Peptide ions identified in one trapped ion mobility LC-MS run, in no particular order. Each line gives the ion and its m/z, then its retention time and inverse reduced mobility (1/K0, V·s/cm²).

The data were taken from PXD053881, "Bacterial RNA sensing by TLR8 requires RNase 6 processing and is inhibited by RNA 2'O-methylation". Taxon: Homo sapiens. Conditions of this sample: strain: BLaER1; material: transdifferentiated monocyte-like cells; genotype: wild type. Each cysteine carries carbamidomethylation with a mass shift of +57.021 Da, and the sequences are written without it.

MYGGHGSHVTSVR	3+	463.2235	6.9	0.789
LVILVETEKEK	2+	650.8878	35.0	0.996
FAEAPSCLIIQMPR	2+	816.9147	74.9	1.043
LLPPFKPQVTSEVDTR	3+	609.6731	54.4	0.830
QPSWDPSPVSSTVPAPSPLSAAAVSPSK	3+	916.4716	74.1	1.000
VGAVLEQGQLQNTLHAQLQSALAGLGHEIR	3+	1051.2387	86.8	1.187
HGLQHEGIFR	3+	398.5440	12.8	0.754
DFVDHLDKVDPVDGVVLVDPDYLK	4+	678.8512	85.0	0.916
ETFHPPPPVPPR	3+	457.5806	30.7	0.788
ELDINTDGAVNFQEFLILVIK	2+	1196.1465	95.3	1.305
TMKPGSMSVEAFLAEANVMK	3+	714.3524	82.4	0.890
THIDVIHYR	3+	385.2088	19.1	0.735
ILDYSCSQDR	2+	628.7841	21.9	0.919
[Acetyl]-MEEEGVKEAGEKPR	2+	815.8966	18.8	1.116
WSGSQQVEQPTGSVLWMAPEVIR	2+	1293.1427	84.4	1.305
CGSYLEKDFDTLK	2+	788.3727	48.2	1.056
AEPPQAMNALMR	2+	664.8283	46.8	0.942
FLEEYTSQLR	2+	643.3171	57.2	0.917
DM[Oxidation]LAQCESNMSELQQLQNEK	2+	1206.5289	63.9	1.281
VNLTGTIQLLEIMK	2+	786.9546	88.5	1.039
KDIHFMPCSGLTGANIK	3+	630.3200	47.1	0.850
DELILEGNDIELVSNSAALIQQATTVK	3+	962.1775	93.0	1.164
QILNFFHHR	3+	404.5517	36.8	0.694
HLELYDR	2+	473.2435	16.0	0.834
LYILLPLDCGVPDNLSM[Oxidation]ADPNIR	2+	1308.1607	89.0	1.309
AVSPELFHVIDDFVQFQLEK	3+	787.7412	93.9	0.913
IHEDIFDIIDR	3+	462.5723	73.2	0.746
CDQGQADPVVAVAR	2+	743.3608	29.1	0.978
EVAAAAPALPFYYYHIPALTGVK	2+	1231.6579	85.9	1.332
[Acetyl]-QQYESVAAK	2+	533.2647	16.0	0.878
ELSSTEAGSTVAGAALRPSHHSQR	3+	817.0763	24.2	1.008
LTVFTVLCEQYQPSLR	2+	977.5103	83.8	1.144
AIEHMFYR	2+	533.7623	26.9	0.876
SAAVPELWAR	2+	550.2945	54.2	0.862
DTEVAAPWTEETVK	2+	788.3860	55.5	1.000
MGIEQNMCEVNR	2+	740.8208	33.8	0.982
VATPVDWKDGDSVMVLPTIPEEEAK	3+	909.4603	78.9	0.973
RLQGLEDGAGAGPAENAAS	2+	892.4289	31.3	1.073
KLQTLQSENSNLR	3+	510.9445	15.4	0.791
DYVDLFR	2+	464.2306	65.8	0.796
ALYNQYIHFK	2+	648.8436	51.5	0.969
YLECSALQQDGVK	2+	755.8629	37.2	0.994
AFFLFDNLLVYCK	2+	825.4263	91.7	1.083
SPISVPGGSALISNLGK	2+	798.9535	72.8	1.054
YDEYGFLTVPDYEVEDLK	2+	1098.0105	85.0	1.212
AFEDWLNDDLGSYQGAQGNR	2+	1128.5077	77.8	1.197
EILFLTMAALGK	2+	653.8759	87.2	0.947